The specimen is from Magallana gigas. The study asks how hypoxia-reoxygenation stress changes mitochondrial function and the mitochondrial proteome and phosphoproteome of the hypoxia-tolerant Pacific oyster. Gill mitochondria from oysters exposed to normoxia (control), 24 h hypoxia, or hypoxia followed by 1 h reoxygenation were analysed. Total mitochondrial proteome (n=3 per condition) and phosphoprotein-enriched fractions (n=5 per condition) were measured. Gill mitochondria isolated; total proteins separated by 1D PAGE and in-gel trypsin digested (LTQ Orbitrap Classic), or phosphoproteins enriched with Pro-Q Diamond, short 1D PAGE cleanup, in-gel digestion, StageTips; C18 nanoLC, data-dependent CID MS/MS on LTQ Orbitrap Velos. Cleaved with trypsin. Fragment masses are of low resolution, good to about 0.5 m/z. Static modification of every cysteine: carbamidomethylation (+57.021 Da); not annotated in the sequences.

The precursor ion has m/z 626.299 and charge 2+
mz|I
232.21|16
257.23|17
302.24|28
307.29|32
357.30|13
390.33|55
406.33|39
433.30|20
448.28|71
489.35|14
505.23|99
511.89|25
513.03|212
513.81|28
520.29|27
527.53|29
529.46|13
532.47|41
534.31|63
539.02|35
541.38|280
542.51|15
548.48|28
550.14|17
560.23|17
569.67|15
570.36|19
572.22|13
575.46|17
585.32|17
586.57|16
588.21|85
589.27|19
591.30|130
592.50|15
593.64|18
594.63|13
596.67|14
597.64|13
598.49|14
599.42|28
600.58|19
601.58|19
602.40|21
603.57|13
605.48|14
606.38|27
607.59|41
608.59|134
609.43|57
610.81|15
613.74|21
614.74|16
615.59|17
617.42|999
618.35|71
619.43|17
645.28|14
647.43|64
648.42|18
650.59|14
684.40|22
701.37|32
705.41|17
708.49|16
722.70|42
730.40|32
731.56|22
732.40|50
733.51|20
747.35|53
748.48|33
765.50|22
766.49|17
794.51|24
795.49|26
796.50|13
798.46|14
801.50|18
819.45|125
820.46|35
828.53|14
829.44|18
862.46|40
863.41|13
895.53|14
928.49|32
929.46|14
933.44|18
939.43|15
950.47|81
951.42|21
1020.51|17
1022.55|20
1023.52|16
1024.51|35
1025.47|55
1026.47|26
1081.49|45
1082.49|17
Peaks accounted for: 617.42 (prec-H2O²⁺), 541.38 (y10²⁺), 819.45 (y8), 505.23 (y5), 950.47 (y9), 390.33 (y4), 747.35 (b7), 732.40 (y7), 1081.49 (y10), 862.46 (b8), 820.46 (y8+i), 748.48 (b7+i), 730.40 (b7-NH3), 302.24 (b3), 520.29 (b5), 951.42 (y9+i), 733.51 (y7+i), 433.30 (b4), 1082.49 (y10+i), 863.41 (b8+i)
Match: AVMMSNLDGTGR (prob. 0.90)
Modifications: none | Formula: C49H86N16O18S2 | Calculated monoisotopic mass: 1250.5747 Da | Intensity explained: 47% | Backbone bonds with an ion: 6 of 11 | Neutral mass: 1250.583 Da | Residues the ladder does not order: A1-V2, N6-L7, G9-R12